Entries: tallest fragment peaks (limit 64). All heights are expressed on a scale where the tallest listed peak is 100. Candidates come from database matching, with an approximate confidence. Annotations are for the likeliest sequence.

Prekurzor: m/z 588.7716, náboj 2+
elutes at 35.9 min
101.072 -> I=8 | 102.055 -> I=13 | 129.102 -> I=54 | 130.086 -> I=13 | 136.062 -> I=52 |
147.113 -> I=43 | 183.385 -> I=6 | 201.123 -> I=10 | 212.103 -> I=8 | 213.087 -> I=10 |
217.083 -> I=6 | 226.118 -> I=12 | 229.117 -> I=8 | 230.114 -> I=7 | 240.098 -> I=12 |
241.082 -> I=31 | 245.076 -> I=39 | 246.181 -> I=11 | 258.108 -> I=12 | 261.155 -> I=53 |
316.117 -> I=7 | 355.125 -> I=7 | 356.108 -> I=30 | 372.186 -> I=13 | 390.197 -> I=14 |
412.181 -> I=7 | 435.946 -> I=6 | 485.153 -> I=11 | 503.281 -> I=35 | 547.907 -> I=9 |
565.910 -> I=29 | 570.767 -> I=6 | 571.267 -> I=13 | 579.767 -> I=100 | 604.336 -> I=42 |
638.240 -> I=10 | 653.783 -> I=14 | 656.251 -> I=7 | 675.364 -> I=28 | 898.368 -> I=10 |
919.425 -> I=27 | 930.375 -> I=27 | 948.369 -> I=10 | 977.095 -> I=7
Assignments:
147.113 y1 +K
261.155 y2 +N
390.197 y3 +E
503.281 y4 +L
675.364 y6 +AT
258.108 b2 +QE
129.102 y1-H2O
130.086 y1-NH3
372.186 y3-H2O
240.098 b2-H2O
241.082 b2-NH3
355.125 b3-H2O
356.108 b3-NH3
485.153 b4-NH3
656.251 b6-H2O
898.368 b8-H2O
101.072 a1
230.114 a2
579.767 parent-H2O^2+
217.083 ED-CO internal
245.076 ED internal
102.055 imm(E)
Top hit: QEDEATLENK
Assignment confidence: 99%
Modified residues: none; Chemical formula: C47H77N13O22; Error: -1.7 ppm; Bonds covered: 6 of 9; Source protein: Fatty-acid amide hydrolase 2 (FAAH2, Q6GMR7); Location: 111-120; Observed mass: 1175.529 Da

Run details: The sample was sourced from Homo sapiens. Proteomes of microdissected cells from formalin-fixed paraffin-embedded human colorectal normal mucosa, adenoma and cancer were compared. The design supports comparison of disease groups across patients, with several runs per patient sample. Conditions of this sample: material: colorectal tissue, microdissected cells (FFPE); clinical group: cancer. Proteins were digested with trypsin. The peptide ions were fragmented by HCD.